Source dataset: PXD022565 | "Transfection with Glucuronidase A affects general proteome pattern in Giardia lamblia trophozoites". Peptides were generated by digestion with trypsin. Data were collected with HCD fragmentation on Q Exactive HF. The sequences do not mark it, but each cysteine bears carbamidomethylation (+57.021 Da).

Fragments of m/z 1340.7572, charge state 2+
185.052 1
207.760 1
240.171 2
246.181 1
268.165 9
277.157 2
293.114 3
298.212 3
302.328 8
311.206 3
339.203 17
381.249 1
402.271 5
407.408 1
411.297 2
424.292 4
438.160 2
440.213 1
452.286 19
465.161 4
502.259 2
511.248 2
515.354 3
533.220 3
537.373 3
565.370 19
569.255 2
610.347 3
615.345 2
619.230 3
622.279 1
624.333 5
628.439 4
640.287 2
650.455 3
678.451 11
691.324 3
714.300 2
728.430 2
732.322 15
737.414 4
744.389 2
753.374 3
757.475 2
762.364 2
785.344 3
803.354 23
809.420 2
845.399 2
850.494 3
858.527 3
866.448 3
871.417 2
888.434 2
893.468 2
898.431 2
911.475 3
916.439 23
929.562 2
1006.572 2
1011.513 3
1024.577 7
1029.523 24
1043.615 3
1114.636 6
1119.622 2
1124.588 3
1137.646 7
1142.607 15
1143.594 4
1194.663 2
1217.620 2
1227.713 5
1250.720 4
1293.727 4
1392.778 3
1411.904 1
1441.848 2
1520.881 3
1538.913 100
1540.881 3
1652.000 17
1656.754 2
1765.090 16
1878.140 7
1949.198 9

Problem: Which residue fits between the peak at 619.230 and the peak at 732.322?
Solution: The two peaks differ by 113.092; this matches leucine or isoleucine (L/I), residue mass 113.084.

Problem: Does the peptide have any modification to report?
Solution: Nope.

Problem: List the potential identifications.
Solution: YEGDPGLAILIPTLLANATELIGVVK (high)

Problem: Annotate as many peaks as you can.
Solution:
m/z 246.181: y2
m/z 402.271: y4
m/z 515.354: y5
m/z 628.439: y6
m/z 757.475: y7
m/z 858.527: y8
m/z 929.562: y9
m/z 1043.615: y10
m/z 1114.636: y11
m/z 1227.713: y12
m/z 1441.848: y14
m/z 1538.913: y15
m/z 1652.000: y16
m/z 1765.090: y17
m/z 1878.140: y18
m/z 1949.198: y19
m/z 293.114: b2
m/z 465.161: b4
m/z 619.230: b6
m/z 732.322: b7
m/z 803.354: b8
m/z 916.439: b9
m/z 1029.523: b10
m/z 1142.607: b11
m/z 1520.881: y15-18
m/z 1250.720: y25-17(2+)
m/z 714.300: b7-18
m/z 785.344: b8-18
m/z 898.431: b9-18
m/z 1011.513: b10-18
m/z 1124.588: b11-18
m/z 268.165: int(PGL)
m/z 298.212: int(LAI)
m/z 339.203: int(PGLA)
m/z 411.297: int(LAIL)
m/z 452.286: int(PGLAI)
m/z 565.370: int(PGLAIL)